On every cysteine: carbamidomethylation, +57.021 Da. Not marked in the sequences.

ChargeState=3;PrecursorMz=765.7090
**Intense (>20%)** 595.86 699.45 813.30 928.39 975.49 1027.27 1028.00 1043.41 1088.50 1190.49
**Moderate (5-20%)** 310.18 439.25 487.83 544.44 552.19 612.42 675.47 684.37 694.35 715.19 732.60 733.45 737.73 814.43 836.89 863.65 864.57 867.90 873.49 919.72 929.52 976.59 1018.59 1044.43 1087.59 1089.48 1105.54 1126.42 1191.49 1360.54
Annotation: y2 +ER[Label:13C(6)] 310.18 | y3 +E 439.25 | y4 +I 552.19 | y5 +F 699.45 | y6 +N 813.30 | y7 +D 928.39 | y8 +D 1043.41 | y9 +F 1190.49 | y9++ 595.86 | y11 +GI 1360.54 | y17++ 1027.27 | b10 1105.54 | b12++ +FD 684.37 | y17-H2O++ 1018.59 | b9-H2O++ 487.83 | b10-H2O 1087.59 | b10-H2O++ 544.44 | b12-H2O++ 675.47 | y6 iso1 814.43 | y7 iso1 929.52 | y8 iso1 1044.43 | y9 iso1 1191.49
Hits:
1. QLPFR[Label:13C(6)]GDDGIFDDNFIEER[Label:13C(6)]: very strong
Modifications: a heavy SILAC label on R5 and a heavy SILAC label on R19
Molecular formula: C89[13C]12H147N27O34
Share of listed intensity explained: 60%
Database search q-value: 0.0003
From protein: Sorting nexin-3 (SNX3, O60493)
Position in protein: 100-118
Protein's organism: Homo sapiens
Order not fixed by the main ion series: Q1-L2, P3-D8, G9-I10, E18-R19

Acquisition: Taxon: Homo sapiens. Sample details: strain: RPE-1; material: cell lysate; extract: GFP nanotrap immunoprecipitation; silac channels: GFP (light), GFP-SNX3 (medium), GFP-SNX12 (heavy). Digestion: trypsin. Mass spectrometer LTQ Orbitrap Velos, fragmentation CID. Expect fragment mass errors of up to 0.5 m/z.